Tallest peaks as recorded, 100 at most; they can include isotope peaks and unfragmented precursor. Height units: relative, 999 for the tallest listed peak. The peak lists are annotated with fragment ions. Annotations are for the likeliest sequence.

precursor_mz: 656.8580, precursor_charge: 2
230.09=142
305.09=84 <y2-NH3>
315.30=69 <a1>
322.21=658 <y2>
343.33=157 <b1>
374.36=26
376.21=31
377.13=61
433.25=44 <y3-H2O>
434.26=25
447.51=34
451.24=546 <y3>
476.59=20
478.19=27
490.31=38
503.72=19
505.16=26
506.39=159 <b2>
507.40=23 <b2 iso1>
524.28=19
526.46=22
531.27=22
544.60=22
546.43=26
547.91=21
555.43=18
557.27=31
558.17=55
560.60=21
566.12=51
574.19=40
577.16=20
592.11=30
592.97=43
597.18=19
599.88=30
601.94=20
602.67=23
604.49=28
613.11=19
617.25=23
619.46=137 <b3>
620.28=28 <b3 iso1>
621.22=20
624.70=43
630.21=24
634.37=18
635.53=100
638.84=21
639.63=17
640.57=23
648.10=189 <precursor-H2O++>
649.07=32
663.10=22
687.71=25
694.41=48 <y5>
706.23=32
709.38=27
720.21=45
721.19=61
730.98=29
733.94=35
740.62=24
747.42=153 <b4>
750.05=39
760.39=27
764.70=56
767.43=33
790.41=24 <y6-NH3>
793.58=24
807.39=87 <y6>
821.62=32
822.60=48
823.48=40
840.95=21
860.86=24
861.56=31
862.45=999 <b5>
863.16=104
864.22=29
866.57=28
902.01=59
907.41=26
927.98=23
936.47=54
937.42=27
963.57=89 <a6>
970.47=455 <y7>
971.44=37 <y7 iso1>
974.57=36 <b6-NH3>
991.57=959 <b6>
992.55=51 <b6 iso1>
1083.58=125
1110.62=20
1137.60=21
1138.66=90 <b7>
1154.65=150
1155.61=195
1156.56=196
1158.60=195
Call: [TMT6plex]-IYLQDEFR
Conf.: 99%
PTMs: a TMT 6/10/11-plex tag on the N-terminus; Precursor mass error: -0.9 ppm; Bond coverage: 7 of 7; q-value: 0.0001; Protein's organism: Homo sapiens; Neutral mass: 1311.701 Da; Order not shown by the fragments: none

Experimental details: organism=Homo sapiens. Recorded for this sample: fraction: 5. Protein digestion was performed with trypsin. Spectra were acquired by CID fragmentation; the instrument was Orbitrap Fusion Lumos. MS2 resolution: low (0.5 m/z tolerance).